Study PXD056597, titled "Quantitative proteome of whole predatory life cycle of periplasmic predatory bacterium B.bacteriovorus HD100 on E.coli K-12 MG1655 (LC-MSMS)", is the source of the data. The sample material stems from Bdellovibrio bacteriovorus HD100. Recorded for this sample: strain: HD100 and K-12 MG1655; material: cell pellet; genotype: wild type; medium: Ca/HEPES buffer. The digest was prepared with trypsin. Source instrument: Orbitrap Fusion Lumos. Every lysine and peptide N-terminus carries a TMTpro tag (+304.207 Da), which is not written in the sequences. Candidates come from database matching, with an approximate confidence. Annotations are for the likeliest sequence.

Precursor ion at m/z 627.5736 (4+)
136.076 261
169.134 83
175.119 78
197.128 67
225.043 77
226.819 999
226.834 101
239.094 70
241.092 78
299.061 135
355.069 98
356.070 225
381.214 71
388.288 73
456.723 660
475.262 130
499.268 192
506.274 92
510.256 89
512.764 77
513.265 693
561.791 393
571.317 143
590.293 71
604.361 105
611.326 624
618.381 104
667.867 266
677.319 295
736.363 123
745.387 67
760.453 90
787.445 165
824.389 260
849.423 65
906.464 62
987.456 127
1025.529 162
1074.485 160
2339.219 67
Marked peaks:
* 136.08 = imm Y
* 169.13 = internal PV-CO
* 175.12 = y(1)
* 197.13 = internal PV
* 456.72 = b(5)++
* 475.26 = y(4)
* 513.27 = b(6)++
* 561.79 = b(7)++
* 571.32 = b(2)
* 590.29 = y(5)
* 611.33 = b(8)++
* 667.87 = b(9)++
* 677.32 = y(6)
* 824.39 = y(7)
* 987.46 = y(8)
* 1025.53 = b(6)
* 1074.49 = y(9)
Interpretation: EHPEDIPVLVSYFSDNVSR
ID confidence: 0.99
PTMs: only the fixed ones
Chemical formula: C106[13C]7H172N26[15N]2O36
Mass error: -0.5 ppm
Explained intensity: 58%
Cleavages seen: 13 of 18
Protein: Nitrogen assimilation regulatory protein NtrX (ntrX, Q6MIW1)
Taxon: Bdellovibrio bacteriovorus
Precursor neutral mass: 2506.265 Da